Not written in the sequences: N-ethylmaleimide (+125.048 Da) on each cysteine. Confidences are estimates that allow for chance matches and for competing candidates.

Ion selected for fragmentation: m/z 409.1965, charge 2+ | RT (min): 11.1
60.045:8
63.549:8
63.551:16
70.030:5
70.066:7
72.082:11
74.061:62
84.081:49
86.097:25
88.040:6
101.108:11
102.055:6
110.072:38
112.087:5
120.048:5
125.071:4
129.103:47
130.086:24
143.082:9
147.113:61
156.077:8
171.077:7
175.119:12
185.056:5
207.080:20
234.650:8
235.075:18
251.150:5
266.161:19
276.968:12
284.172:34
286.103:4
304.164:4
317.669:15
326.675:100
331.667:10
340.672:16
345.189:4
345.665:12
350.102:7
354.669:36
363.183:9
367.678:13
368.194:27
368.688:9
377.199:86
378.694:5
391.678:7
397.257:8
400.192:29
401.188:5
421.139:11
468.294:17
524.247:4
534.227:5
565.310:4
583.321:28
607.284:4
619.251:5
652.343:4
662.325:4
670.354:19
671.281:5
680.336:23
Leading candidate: M(ox)SDAIHK [almost certain, 99%]
Elemental formula: C33H56N10O12S | Precursor error: -1.9 ppm | Share of listed intensity explained: 66% | Bond coverage: 6 of 6 | Order taken from the database: none
Assignments:
imm S: 60.045
imm K-NH3: 84.081
imm L/I: 86.097
imm D: 88.040
imm K: 101.108
imm H: 110.072
a1: 120.048
y1-H2O: 129.103
y1-NH3: 130.086
y1: 147.113
b2-CH4SO: 171.077
a2: 207.080
y4 2+: 234.650
b2: 235.075
IH internal: 251.150
y2-H2O: 266.161
y2: 284.172
b3-CH4SO: 286.103
y6-H2O 2+: 326.675
b3: 350.102
parent-CH4SO 2+: 377.199
y3: 397.257
parent-H2O 2+: 400.192
b4: 421.139
y4: 468.294
b5: 534.227
y5-H2O: 565.310
y5: 583.321
b6-CH4SO: 607.284
y6-H2O: 652.343
y6: 670.354
b6: 671.281

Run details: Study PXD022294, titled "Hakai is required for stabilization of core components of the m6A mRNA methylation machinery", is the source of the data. Species of origin: Drosophila melanogaster. Recorded for this sample: strain: S2R+; material: cells; genotype: control knockdown (lacZ dsRNA). Protein digestion was performed with trypsin. Tandem mass spectra were obtained on Q Exactive Plus by means of HCD fragmentation.